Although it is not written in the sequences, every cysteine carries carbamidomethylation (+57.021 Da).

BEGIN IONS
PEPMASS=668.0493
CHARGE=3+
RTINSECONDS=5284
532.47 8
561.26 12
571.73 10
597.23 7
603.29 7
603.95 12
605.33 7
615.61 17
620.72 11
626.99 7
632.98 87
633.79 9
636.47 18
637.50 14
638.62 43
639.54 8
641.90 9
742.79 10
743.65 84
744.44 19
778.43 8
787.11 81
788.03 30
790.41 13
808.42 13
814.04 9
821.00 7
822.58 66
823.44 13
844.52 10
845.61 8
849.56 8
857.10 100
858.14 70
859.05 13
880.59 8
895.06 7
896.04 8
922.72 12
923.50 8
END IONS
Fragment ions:
743.65 → y14(2+)
787.11 → y15(2+)
822.58 → y7
638.62 → y12(2+)
615.61 → y18(3+)
823.44 → y7 iso1
922.72 → y18(2+)
532.47 → y10(2+)
Best candidate: ASEAASPLPDSPGDK[Label:2H(4)]LVIVK[Label:2H(4)] (moderate, 75%)
Precursor neutral mass: 2001.126 Da

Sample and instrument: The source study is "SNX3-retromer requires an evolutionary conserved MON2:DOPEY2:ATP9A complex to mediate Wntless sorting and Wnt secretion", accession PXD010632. The sample was taken from Homo sapiens. The sample: strain: RPE-1; material: cell lysate; extract: GFP nanotrap immunoprecipitation; silac channels: GFP (light), GFP-SNX3 (medium), GFP-SNX12 (heavy). Proteins were proteolysed with trypsin. Fragmentation: CID; instrument: LTQ Orbitrap Velos. Expect fragment mass errors of up to 0.5 m/z.